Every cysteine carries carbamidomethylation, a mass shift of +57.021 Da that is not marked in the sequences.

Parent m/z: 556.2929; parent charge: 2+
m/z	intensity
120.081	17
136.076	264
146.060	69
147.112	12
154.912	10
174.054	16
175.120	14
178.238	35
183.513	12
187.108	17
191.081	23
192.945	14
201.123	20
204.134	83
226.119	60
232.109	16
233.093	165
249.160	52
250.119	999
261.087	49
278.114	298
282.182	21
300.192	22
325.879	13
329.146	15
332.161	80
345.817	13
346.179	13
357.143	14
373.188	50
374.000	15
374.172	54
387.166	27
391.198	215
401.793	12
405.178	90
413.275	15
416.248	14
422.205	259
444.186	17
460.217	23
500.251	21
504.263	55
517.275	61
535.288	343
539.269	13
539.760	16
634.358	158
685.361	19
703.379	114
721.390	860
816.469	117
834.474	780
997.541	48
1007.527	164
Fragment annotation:
147.112  y1 +K
204.134  y2 +G
422.205  y3 +W(diox)
535.288  y4 +L
634.358  y5 +V
721.390  y6 +S
834.474  y7 +L
997.541  y8 +Y
278.114  b2 +NY
391.198  b3 +L
187.108  y2-NH3
405.178  y3-NH3
517.275  y4-H2O
703.379  y6-H2O
816.469  y7-H2O
261.087  b2-NH3
373.188  b3-H2O
374.172  b3-NH3
460.217  b4-H2O
250.119  a2
201.123  internal LS
282.182  internal LSV-H2O
300.192  internal LSV
332.161  internal LW(diox)
413.275  internal LSVL
136.076  imm(Y)
Call: NYLSVLW(diox)GK, strong, 90%
Modifications: dioxidation on W7
Molecular formula: C52H78N12O15
Monoisotopic mass: 1110.5710 Da
Error: +0.3 ppm
Matched intensity: 84%
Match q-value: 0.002
Observed mass: 1110.571 Da

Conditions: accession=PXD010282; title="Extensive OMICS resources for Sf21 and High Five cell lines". The study's record names Spodoptera frugiperda and Trichoplusia ni. Cleaved with trypsin. Fragments with a clear isotope pattern were recalculated as singly charged ions.